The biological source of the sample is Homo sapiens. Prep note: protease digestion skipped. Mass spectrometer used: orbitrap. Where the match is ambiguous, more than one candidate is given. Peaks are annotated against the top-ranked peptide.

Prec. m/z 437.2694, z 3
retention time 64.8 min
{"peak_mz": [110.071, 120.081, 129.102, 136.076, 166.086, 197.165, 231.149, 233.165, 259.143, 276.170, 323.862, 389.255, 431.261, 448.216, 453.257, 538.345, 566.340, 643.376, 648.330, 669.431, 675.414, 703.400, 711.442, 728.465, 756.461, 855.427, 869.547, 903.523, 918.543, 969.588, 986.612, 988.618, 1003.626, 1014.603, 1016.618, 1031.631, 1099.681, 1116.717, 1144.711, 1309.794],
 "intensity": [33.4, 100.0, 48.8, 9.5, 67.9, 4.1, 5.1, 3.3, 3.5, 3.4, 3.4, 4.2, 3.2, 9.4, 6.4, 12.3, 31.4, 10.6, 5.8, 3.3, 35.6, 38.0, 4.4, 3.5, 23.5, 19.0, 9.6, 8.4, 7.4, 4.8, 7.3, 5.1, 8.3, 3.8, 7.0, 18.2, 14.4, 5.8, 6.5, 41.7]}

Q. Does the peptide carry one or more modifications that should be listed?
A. Nope.

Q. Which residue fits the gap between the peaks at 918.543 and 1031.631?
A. The difference is 113.088, which corresponds to leucine or isoleucine (L/I), residue mass 113.084.

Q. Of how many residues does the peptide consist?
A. The peptide has 11 residues.

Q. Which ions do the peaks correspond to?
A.
  166.086 y1 +F
  276.170 b2 +KF
  389.255 b3 +I
  918.543 b8
  1031.631 b9 +L
  1144.711 b10 +L
  903.523 y8-H2O
  1016.618 y9-H2O
  259.143 b2-NH3
  1014.603 b9-NH3
  1003.626 a9
  1116.717 a10
  431.261 parent-H2O+++
  1309.794 parent
  120.081 imm. F

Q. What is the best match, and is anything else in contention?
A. KFISKKADLLF (99%)

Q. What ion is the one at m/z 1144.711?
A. The peak at m/z 1144.711 is b10: the first 10 residues (KFISKKADLL), charge 1+.

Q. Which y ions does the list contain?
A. y1.

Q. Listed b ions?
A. b2, b3, b8, b9 and b10.

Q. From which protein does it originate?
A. Tetratricopeptide repeat protein 14 (TTC14, Q96N46), residues 66 to 76.